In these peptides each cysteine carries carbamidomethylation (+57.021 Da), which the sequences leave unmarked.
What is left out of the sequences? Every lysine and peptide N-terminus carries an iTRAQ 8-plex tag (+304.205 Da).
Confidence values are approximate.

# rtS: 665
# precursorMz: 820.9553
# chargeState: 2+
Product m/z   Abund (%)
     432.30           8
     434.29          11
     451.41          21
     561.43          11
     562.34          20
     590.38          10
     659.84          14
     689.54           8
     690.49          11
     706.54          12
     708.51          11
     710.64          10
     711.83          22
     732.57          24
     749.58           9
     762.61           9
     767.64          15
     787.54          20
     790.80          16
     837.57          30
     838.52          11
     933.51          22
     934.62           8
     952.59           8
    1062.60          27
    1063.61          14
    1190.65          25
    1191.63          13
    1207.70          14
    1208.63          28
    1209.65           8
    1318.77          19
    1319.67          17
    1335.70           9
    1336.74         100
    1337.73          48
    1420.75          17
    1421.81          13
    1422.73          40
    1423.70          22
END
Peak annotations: b1+ (434.29) | y1+ (451.41) | y2-H2O+ (561.43) | a2+ or y2-NH3+ (562.34) | b2+ (590.38) | b3+ (689.54) | y3-H2O+ (690.49) | y3+ (708.51) | b4-NH3+ (787.54) | y4+ (837.57) | y4+ 13C (838.52) | b5+ (933.51) | y5+ (952.59) | b6+ (1062.60) | b6+ 13C (1063.61) | b7+ (1190.65) | b7+ 13C (1191.63) | y7+ (1207.70)
Top hit: ERVDEEQK
Confidence: 99%
Close rivals: none
Modified residues: only the fixed ones
Molecular formula: C55[13C]14H117N19[15N]2O24
Theoretical neutral mass: 1639.8991 Da
Matched intensity: 38%
Order taken from the database: none

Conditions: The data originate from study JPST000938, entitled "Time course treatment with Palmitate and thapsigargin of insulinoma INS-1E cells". The biological source of the sample is Rattus rattus. Sample conditions: material: INS-1E insulinoma cells; strain: INS-1E. Digested with trypsin. Fragment spectra were generated by CID and measured on LTQ Orbitrap Velos. Fragment m/z values are accurate only to about 0.5.